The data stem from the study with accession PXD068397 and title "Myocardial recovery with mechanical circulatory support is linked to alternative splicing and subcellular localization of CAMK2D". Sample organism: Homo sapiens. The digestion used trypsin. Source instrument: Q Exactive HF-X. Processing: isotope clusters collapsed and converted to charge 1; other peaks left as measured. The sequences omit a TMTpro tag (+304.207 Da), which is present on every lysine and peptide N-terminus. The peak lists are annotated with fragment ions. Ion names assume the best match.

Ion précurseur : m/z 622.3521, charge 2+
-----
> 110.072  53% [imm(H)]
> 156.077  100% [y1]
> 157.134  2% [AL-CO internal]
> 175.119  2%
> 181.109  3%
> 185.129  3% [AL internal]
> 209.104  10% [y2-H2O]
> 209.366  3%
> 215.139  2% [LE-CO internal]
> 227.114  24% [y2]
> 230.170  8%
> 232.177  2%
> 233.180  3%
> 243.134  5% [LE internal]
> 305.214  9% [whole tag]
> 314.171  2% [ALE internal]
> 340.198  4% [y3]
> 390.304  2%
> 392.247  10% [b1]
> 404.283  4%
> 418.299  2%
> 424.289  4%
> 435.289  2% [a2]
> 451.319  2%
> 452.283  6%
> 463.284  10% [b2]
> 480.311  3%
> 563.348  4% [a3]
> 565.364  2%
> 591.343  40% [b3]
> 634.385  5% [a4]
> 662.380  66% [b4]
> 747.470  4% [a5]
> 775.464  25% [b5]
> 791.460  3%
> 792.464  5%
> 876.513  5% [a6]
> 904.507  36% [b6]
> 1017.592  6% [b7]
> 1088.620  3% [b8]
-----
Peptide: SAQALELAH
Confidence in the match: confident
Other contenders: none
Mods: only the fixed ones
Formula: C48[13C]7H91N13[15N]2O17
Calculated mass: 1242.6893 Da
Precursor mass error: +0.3 ppm
Matched intensity: 89%
Cleavages seen: 8 of 8
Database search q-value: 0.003
Protein: Transmembrane protein 143 (TMEM143, Q96AN5)
Taxon: Homo sapiens
Measured neutral mass: 1242.690 Da
Peptide ends: one end was not made by the enzyme
Order not shown by the fragments: none